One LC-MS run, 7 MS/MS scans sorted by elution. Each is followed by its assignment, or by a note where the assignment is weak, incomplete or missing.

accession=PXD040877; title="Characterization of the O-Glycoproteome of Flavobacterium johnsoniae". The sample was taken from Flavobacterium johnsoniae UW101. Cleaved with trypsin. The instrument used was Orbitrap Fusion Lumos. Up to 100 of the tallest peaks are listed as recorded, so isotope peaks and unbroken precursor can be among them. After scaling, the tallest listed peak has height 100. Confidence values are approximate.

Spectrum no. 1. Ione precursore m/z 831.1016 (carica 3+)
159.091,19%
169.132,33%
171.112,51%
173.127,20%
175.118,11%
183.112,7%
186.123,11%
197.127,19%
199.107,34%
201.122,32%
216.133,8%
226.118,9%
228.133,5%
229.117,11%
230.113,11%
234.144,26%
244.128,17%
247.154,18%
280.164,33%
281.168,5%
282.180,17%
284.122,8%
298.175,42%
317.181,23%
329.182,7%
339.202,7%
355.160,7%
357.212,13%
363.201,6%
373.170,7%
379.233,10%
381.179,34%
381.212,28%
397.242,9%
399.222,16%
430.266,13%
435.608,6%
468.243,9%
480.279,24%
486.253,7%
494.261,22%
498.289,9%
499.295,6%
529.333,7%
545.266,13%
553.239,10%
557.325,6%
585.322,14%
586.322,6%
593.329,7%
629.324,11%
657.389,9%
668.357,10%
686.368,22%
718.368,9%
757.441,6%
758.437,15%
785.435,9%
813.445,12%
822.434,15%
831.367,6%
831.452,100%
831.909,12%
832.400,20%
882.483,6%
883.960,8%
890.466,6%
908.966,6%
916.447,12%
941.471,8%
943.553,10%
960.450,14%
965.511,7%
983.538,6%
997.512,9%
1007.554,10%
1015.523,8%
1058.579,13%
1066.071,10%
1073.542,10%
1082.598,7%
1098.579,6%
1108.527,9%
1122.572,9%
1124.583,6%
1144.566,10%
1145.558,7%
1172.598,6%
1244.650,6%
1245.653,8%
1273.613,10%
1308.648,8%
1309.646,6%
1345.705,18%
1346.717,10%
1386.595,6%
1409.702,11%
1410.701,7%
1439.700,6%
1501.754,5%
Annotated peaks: 159.091 imm W; 171.112 a2; 199.107 b2; 216.133 y2-H2O; 234.144 y2; 280.164 b3-H2O; 281.168 b3-H2O isotope; 298.175 b3; 317.181 y3-CH4SO; 329.182 int. TQV; 355.160 int. DKE-H2O; 357.212 int. IDK; 373.170 int. DKE; 381.179 y3; 381.212 b4-H2O; 397.242 int. PVTV; 399.222 b4; 430.266 y4-CH4SO; 480.279 b5-H2O; 486.253 int. IDKE; 494.261 y4; 498.289 b5; 499.295 b5 isotope; 529.333 y5-CH4SO; 593.329 y5; 657.389 y6-CH4SO; 758.437 y7-CH4SO; 822.434 y7; 941.471 b16-NH3++; 943.553 y8-CH4SO; 965.511 y16-CH4SO++; 983.538 b9; 997.512 y16++; 1007.554 y8; 1058.579 y9-CH4SO; 1082.598 b10; 1122.572 y9; 1244.650 y10-CH4SO; 1245.653 y10-CH4SO isotope; 1308.648 y10; 1309.646 y10 isotope; 1345.705 y11-CH4SO; 1346.717 y11-CH4SO isotope; 1409.702 y11; 1410.701 y11 isotope
Proposed peptide: TPVTVIDKEVTWDK(cam)TQVIM(ox)SK - 0.75; else something unlisted - 0.25
Measured neutral mass: 2490.283 Da

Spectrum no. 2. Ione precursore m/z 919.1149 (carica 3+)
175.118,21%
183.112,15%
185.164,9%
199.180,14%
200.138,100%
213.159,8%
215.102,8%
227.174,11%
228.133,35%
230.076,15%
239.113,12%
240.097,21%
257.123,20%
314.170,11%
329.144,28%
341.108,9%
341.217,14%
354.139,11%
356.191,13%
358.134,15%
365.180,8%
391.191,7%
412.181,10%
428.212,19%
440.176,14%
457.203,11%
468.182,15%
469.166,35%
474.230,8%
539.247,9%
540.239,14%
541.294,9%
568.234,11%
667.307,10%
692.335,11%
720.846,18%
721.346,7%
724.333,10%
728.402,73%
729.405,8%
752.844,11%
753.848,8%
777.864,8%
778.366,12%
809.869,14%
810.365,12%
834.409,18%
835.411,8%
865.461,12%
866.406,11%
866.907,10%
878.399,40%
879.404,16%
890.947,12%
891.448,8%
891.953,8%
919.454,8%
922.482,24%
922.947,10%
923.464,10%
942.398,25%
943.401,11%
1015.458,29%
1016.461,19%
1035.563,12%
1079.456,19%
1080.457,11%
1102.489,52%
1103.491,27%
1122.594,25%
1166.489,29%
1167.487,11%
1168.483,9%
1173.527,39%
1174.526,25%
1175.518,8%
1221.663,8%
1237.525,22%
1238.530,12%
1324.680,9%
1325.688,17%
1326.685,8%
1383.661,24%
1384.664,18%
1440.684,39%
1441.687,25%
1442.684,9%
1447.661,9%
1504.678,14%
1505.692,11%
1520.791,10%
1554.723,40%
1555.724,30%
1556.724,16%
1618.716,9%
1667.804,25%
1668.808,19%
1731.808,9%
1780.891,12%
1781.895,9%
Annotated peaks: 175.118 y1; 200.138 a2; 228.133 b2; 314.170 int. DVV; 329.144 int. NDV; 341.217 int. IIN; 356.191 b3; 358.134 int. QND; 391.191 y3; 428.212 int. NDVV; 457.203 int. QNDV; 667.307 y5; 692.335 y13-CH4SO++; 720.846 y14-CH4SO++; 721.346 y14-CH4SO++ isotope; 724.333 y13++; 752.844 y14++; 777.864 y15-CH4SO++; 778.366 y15-CH4SO++ isotope; 809.869 y15++; 810.365 y15++ isotope; 834.409 y16-CH4SO++; 866.406 y16++; 866.907 y16++ isotope; 878.399 y8-CH4SO; 879.404 y8-CH4SO isotope; 890.947 y17-CH4SO++; 891.448 y17-CH4SO++ isotope; 891.953 y17-CH4SO++ 2nd isotope; 922.947 y17++; 942.398 y8; 943.401 y8 isotope; 1015.458 y9-CH4SO; 1016.461 y9-CH4SO isotope; 1079.456 y9; 1080.457 y9 isotope; 1102.489 y10-CH4SO; 1103.491 y10-CH4SO isotope; 1166.489 y10; 1167.487 y10 isotope; 1168.483 y10 2nd isotope; 1173.527 y11-CH4SO; 1174.526 y11-CH4SO isotope; 1237.525 y11; 1238.530 y11 isotope; 1383.661 y13-CH4SO; 1384.664 y13-CH4SO isotope; 1440.684 y14-CH4SO; 1441.687 y14-CH4SO isotope; 1442.684 y14-CH4SO 2nd isotope; 1447.661 y13; 1504.678 y14; 1505.692 y14 isotope; 1554.723 y15-CH4SO; 1555.724 y15-CH4SO isotope; 1556.724 y15-CH4SO 2nd isotope; 1618.716 y15; 1667.804 y16-CH4SO; 1668.808 y16-CH4SO isotope; 1731.808 y16; 1780.891 y17-CH4SO; 1781.895 y17-CH4SO isotope
Proposed peptide: NIQQNDVVIINGPIASHGM(ox)AIM(diox)SER - 0.90
Explained intensity: 69%; Cleavages seen: 14 of 24; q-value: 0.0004; Measured neutral mass: 2754.323 Da

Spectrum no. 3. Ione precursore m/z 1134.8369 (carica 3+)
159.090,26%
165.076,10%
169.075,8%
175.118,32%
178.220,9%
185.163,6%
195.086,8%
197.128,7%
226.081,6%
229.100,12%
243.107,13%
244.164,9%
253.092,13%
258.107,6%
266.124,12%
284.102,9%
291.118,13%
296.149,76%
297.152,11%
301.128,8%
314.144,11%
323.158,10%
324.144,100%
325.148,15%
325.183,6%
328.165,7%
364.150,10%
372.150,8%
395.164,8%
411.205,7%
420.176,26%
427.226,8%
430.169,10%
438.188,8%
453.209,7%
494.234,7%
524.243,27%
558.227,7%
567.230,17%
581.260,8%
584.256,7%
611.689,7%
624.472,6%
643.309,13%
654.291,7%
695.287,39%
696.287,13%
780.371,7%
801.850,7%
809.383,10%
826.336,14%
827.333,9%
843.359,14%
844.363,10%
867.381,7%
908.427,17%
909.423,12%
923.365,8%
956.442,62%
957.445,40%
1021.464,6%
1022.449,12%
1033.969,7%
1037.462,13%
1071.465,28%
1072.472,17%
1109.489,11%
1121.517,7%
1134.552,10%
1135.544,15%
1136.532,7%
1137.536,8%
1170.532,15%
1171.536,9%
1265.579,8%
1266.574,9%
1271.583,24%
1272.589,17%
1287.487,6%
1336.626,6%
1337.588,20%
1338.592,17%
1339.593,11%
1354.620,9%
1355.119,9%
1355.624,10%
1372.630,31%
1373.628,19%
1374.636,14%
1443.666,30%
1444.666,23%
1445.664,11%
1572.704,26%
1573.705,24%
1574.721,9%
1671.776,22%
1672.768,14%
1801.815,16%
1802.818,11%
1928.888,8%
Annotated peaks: 159.090 imm W; 175.118 y1; 229.100 int. PM; 253.092 int. DH; 258.107 int. EQ; 266.124 int. HQ; 296.149 a2; 297.152 a2 isotope; 301.128 int. WN; 324.144 b2; 325.148 b2 isotope; 328.165 int. PMV; 364.150 int. ESF; 372.150 int. NEQ; 395.164 int. HQE; 420.176 b3-H2O; 430.169 int. WNE; 438.188 b3; 453.209 int. SLDH; 494.234 int. LDHQ; 524.243 y4; 558.227 int. WNEQ; 567.230 b4; 643.309 int. PMVSLD; 695.287 b5; 696.287 b5 isotope; 801.850 b13++; 826.336 y6-NH3; 827.333 y6-NH3 isotope; 843.359 y6; 844.363 y6 isotope; 956.442 y7; 957.445 y7 isotope; 1022.449 b8; 1071.465 y8; 1072.472 y8 isotope; 1109.489 b9; 1170.532 y9; 1171.536 y9 isotope; 1271.583 y10; 1272.589 y10 isotope; 1337.588 b11; 1338.592 b11 isotope; 1339.593 b11 2nd isotope; 1354.620 y23++; 1355.119 y23++ isotope; 1355.624 y23++ 2nd isotope; 1372.630 y11; 1373.628 y11 isotope; 1374.636 y11 2nd isotope; 1443.666 y12; 1444.666 y12 isotope; 1445.664 y12 2nd isotope; 1572.704 y13; 1573.705 y13 isotope; 1574.721 y13 2nd isotope; 1671.776 y14; 1672.768 y14 isotope; 1928.888 y16
Proposed peptide: HWNEQPMVSLDHQEVEATTVDLW(kyn)ESFDR - 0.90
Explained intensity: 75%; Cleavages seen: 20 of 27; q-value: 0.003; Measured neutral mass: 3401.489 Da

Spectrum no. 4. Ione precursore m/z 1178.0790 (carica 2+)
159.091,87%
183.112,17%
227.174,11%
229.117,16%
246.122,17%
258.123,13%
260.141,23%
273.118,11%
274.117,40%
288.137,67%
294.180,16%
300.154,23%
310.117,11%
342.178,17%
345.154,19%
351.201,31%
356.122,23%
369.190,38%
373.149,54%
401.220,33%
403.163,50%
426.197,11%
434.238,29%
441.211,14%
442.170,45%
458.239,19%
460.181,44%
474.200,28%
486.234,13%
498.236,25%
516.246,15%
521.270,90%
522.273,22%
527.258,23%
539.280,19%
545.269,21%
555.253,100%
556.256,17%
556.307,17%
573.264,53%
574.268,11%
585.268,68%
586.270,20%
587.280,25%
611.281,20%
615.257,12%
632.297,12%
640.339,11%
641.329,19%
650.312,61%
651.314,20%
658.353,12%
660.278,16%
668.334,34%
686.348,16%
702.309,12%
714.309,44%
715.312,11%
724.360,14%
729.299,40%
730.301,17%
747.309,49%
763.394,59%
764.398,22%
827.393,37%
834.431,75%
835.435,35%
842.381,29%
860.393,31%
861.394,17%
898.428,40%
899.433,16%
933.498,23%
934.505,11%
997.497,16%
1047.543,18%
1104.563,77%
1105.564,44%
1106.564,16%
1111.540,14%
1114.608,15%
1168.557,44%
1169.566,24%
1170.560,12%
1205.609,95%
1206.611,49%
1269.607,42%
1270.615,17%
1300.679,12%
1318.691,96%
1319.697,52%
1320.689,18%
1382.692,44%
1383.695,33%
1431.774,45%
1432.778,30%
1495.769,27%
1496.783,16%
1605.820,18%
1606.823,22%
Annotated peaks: none
Proposed peptide: none found
Measured neutral mass: 2354.143 Da

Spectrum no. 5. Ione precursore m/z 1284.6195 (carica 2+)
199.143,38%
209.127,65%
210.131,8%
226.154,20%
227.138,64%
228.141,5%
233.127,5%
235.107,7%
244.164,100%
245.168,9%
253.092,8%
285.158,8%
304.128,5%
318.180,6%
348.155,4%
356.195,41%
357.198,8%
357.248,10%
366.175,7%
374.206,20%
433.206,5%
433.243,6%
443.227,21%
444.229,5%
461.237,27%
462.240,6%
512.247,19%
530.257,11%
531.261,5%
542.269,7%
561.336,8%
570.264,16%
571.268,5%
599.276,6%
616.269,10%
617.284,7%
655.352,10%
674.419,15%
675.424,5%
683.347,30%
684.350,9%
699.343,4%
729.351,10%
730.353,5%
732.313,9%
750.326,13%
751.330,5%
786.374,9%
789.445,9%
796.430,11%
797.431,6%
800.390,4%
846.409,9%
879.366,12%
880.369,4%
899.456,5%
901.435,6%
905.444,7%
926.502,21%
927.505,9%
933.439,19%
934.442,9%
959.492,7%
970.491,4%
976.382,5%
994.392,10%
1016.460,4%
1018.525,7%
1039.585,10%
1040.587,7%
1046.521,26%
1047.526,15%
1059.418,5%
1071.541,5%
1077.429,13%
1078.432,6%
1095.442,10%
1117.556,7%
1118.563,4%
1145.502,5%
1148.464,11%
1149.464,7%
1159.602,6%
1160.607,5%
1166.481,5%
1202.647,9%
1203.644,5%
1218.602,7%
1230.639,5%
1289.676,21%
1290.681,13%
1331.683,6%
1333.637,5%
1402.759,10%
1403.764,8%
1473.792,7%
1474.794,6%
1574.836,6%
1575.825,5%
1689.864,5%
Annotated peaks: 199.143 a2; 209.127 b2-H2O; 210.131 b2-H2O isotope; 226.154 y2-H2O; 227.138 b2; 228.141 b2 isotope; 235.107 int. SF; 244.164 y2; 245.168 y2 isotope; 253.092 int. HD; 318.180 int. LGF; 356.195 b3-H2O; 357.198 b3-H2O isotope; 357.248 y3; 366.175 int. LHD; 374.206 b3; 433.206 int. DLGF; 433.243 a4; 443.227 b4-H2O; 444.229 b4-H2O isotope; 461.237 b4; 462.240 b4 isotope; 530.257 b5-H2O; 531.261 b5-H2O isotope; 561.336 y5; 617.284 b6-H2O; 674.419 y6; 675.424 y6 isotope; 732.313 b7-H2O; 750.326 b7; 751.330 b7 isotope; 789.445 y7; 879.366 b8; 880.369 b8 isotope; 901.435 y16-NH3++; 926.502 y8; 927.505 y8 isotope; 976.382 b9-H2O; 994.392 b9; 1039.585 y9; 1040.587 y9 isotope; 1077.429 b10-H2O; 1078.432 b10-H2O isotope; 1095.442 b10; 1148.464 b11-H2O; 1149.464 b11-H2O isotope; 1166.481 b11; 1202.647 y10; 1203.644 y10 isotope; 1289.676 y11; 1290.681 y11 isotope; 1402.759 y12; 1403.764 y12 isotope; 1473.792 y13; 1474.794 y13 isotope; 1574.836 y14; 1689.864 y15
Proposed peptide: (+26)-ISFSSSDEDTALSYLHDLGFIPK - 0.90
Explained intensity: 69%; Cleavages seen: 17 of 22; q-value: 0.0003; Measured neutral mass: 2567.224 Da

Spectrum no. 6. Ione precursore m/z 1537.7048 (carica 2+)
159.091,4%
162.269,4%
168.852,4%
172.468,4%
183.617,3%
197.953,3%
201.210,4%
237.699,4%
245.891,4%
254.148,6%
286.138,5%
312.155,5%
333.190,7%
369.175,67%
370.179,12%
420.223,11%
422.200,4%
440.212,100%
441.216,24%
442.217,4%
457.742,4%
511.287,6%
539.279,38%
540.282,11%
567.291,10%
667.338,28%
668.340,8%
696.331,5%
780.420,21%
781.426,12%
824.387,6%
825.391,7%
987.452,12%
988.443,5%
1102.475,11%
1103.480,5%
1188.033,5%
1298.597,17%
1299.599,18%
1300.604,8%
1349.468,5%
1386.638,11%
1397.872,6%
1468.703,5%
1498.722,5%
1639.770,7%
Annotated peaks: 159.091 imm W; 254.148 b3; 286.138 int. VDA; 312.155 int. PVD; 333.190 y2; 369.175 b4; 370.179 b4 isotope; 420.223 y3; 422.200 b5-H2O; 440.212 b5; 441.216 b5 isotope; 442.217 b5 2nd isotope; 511.287 a6; 539.279 b6; 540.282 b6 isotope; 567.291 y4; 667.338 b7; 668.340 b7 isotope; 696.331 y5; 780.420 b8; 781.426 b8 isotope; 824.387 y6; 987.452 y7; 1102.475 y8; 1103.480 y8 isotope; 1298.597 y10; 1299.599 y10 isotope; 1300.604 y10 2nd isotope; 1498.722 y12
Proposed peptide: (+26)-AGVDAVQIFDSWGGM(ox)LSPVDYQEFSWK - 0.65; else (+26)-AGVDAVQIFDSW(ox)GGMLSPVDYQEFSWK - 0.25
Measured neutral mass: 3073.395 Da

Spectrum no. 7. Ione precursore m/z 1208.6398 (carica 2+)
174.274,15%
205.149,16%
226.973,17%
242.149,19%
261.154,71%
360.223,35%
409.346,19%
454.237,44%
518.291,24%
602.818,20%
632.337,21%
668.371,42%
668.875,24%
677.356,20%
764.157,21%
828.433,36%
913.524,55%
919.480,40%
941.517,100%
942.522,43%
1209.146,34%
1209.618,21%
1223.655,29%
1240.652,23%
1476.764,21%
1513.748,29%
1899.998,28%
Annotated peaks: 261.154 y3; 360.223 y4; 454.237 b4; 518.291 y6; 668.371 b12-H2O++; 668.875 b12-H2O++ isotope; 828.433 b7; 913.524 a8; 941.517 b8; 942.522 b8 isotope; 1240.652 b11
Proposed peptide: (+26)-RGVDFINIPTTLLSMVDASVGGK - 0.35; else something unlisted - 0.65
Measured neutral mass: 2415.265 Da